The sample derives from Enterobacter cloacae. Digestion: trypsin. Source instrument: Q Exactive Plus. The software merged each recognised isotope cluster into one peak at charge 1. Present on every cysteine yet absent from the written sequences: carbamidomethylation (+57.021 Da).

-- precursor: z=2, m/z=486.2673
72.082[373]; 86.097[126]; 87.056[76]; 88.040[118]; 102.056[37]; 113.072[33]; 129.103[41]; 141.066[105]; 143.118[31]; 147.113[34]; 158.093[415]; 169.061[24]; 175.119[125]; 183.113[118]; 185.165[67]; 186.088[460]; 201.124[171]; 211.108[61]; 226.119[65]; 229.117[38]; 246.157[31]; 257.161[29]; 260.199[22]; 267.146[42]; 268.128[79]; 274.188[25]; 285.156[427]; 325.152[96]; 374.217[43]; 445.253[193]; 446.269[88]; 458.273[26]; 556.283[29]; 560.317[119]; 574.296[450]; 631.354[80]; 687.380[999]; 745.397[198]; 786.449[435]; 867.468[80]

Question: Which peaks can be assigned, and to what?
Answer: 175.12 y1+ +R; 374.22 y3+ +AQ; 445.25 y4+ +A; 574.30 y5+ +E; 687.38 y6+ +I; 786.45 y7+ +V; 186.09 b2+ +NA; 285.16 b3+ +V; 556.28 y5-H2O+; 169.06 b2-NH3+; 267.15 b3-H2O+; 268.13 b3-NH3+; 87.06 a1+; 158.09 a2+; 257.16 a3+; 72.08 V immonium; 86.10 L/I immonium; 102.06 E immonium

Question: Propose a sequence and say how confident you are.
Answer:
#1 NAVIEAAQR (confidence 99%)